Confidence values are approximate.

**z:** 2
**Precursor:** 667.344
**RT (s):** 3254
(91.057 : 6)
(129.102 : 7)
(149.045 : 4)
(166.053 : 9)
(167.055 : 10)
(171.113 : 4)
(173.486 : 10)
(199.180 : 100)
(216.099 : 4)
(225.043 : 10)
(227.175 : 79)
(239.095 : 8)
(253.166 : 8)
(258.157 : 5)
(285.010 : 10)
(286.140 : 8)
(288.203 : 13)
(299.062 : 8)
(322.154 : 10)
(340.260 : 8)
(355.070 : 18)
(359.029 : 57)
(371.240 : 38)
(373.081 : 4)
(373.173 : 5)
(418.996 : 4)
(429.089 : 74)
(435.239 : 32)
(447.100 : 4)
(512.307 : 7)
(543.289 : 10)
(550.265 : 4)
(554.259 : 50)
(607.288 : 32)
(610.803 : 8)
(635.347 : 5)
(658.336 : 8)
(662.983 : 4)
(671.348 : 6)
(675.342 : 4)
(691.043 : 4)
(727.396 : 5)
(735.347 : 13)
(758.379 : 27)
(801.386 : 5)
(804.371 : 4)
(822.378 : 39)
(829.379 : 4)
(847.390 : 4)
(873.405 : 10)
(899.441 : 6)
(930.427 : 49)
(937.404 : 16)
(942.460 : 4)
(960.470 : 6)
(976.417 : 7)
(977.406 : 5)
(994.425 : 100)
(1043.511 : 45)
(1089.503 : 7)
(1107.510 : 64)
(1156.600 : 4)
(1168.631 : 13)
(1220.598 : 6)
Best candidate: ILLGDSQGDLRM[+15.9949] (0.99)
Molecular formula: C55H96N16O20S; Share of listed intensity explained: 75%; Cleavages seen: 11 of 11; Protein match: Cytosolic 5'-nucleotidase 3A (NT5C3A, Q9H0P0); Residues: 273-284; Observed mass: 1332.673 Da
Peak annotations:
166.053: y1
322.154: y2
435.239: y3
550.265: y4
607.288: y5
735.347: y6
822.378: y7
937.404: y8
994.425: y9
1107.510: y10
554.259: y10 2+
1220.598: y11
610.803: y11 2+
227.175: b2
340.260: b3
512.307: b5
727.396: b7
899.441: b9
1168.631: b11
258.157: y2-CH4SO
371.240: y3-CH4SO
543.289: y5-CH4SO
671.348: y6-CH4SO
758.379: y7-CH4SO
804.371: y7-H2O
873.405: y8-CH4SO
930.427: y9-CH4SO
976.417: y9-H2O
977.406: y9-NH3
1043.511: y10-CH4SO
1089.503: y10-H2O
1156.600: y11-CH4SO
199.180: a2
635.347: precursor-CH4SO 2+
658.336: precursor-H2O 2+
171.113: int. LG
216.099: int. SQ
286.140: int. LGD
373.173: int. LGDS

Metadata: Organism: Homo sapiens. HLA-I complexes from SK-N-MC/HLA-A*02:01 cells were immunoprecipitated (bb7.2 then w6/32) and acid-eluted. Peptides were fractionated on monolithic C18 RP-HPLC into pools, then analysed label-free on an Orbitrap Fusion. The sample: run type: fraction series; strain: SK-N-MC expressing HLA-A*02:01; material: cells; health: Ewing sarcoma; treatment: interferon gamma; dose: 100 IU/mL; time: 24 h; extract: HLA class I peptides (bb7.2 immunoprecipitation); fraction: 2. The analysis was done without digesting the sample with a protease. Acquisition details: instrument Orbitrap Fusion, fragmentation HCD.